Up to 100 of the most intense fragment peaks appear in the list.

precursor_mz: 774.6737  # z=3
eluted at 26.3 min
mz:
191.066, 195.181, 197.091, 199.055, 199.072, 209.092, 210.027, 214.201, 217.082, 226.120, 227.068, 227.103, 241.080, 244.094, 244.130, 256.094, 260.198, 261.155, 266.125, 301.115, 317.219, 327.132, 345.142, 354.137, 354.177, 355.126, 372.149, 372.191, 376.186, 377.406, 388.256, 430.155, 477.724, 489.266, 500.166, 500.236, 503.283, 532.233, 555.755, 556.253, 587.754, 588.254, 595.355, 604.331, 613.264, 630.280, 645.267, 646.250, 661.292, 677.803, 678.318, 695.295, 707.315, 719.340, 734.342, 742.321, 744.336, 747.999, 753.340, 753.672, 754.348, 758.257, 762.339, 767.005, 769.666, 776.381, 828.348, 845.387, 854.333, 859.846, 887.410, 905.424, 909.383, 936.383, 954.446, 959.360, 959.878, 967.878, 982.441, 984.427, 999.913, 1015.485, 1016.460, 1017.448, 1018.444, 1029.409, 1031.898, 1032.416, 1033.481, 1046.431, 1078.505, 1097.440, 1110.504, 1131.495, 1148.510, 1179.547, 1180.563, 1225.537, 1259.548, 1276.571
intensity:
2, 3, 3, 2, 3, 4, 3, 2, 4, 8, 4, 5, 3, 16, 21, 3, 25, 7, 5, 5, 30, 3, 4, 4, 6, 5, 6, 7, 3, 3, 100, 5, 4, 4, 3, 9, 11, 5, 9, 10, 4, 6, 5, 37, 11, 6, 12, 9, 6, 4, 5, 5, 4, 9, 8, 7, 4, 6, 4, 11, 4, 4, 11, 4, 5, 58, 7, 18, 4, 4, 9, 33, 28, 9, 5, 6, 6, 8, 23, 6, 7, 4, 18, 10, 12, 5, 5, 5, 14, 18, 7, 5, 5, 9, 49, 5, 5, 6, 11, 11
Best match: KDQGGYT(+27.99)MHQDQEGDTDAGLK, high, 85%
Bonds covered: 13 of 20
Protein match: Microtubule-associated protein tau (MAPT, P10636)
Residues: 24-44
Fragment assignments:
| m/z | ion |
|---|---|
| 260.198 | y2 +LK |
| 317.219 | y3 +G |
| 388.256 | y4 +A |
| 503.283 | y5 +D |
| 604.331 | y6 +T |
| 776.381 | y8 +GD |
| 905.424 | y9 +E |
| 1033.481 | y10 +Q |
| 1148.510 | y11 +D |
| 1276.571 | y12 +Q |
| 707.315 | y13(2+) +H |
| 244.130 | b2 +KD |
| 372.191 | b3 +Q |
| 909.383 | b8 |
| 1046.431 | b9 +H |
| 587.754 | b10(2+) +Q |
| 645.267 | b11(2+) +D |
| 859.846 | b15(2+) |
| 967.878 | b17(2+) +TD |
| 1031.898 | b19(2+) +AG |
| 887.410 | y9-18 |
| 1016.460 | y10-17 |
| 1131.495 | y11-17 |
| 1259.548 | y12-17 |
| 630.280 | y12-17(2+) |
| 828.348 | y15-18(2+) |
| 226.120 | b2-18 |
| 227.103 | b2-17 |
| 354.177 | b3-18 |
| 1029.409 | b9-17 |
| 959.360 | b17-17(2+) |
| 1018.444 | a9 |
| 199.072 | internal-DT-18 |
| 217.082 | internal-DT |
| 244.094 | internal-DQ |
| 266.125 | internal-HQ |
| 301.115 | internal-DQG |
| 345.142 | internal-TDAG |
| 372.149 | internal-QDQ |
| 430.155 | internal-DQEG |
| 588.254 | b10(2+) 13C |

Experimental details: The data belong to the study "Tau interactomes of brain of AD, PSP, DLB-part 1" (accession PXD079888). The material is from Homo sapiens. Sample conditions: material: postmortem brain; clinical group: dementia with Lewy bodies; treatment: pull-down with T18 anti-misfolded tau antibody. The digest was prepared with trypsin. Instrument used: Q Exactive. Fragmentation used: HCD.